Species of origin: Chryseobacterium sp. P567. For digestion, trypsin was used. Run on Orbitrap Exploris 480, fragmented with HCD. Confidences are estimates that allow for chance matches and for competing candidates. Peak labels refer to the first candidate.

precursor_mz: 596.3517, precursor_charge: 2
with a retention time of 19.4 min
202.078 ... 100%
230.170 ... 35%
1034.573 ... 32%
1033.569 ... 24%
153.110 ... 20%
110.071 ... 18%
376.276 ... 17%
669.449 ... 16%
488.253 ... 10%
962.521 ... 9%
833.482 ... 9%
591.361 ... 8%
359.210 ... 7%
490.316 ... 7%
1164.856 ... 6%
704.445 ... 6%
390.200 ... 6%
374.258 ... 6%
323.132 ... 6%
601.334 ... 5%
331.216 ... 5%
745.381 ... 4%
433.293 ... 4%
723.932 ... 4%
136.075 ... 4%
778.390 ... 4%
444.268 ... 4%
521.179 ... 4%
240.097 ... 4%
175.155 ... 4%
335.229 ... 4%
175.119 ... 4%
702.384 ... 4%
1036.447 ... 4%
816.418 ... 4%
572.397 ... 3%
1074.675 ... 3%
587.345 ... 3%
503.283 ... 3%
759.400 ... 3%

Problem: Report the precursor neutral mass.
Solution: Multiplying (m/z − 1.00728) by 2 gives a neutral mass of 1190.689 Da.

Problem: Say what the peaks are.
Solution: 376.276 -> y1 +K[TMT6plex] | 433.293 -> y2 +G | 490.316 -> y3 +G | 591.361 -> y4 +T | 704.445 -> y5 +L | 833.482 -> y6 +E | 359.210 -> b1 +[TMT6plex]-E | 488.253 -> b2 +E | 601.334 -> b3 +L | 702.384 -> b4 +T | 759.400 -> b5 +G | 816.418 -> b6 +G | 331.216 -> a1 | 587.345 -> prec-H2O++ | 230.170 -> intact tag

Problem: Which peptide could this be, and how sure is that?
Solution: [TMT6plex]-EELTGGK[TMT6plex] (near certain, 99%)

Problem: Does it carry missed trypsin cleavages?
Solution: Missed sites: 0.

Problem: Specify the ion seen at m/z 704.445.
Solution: The peak at m/z 704.445 is y5: the last 5 residues (LTGGK), charge 1+.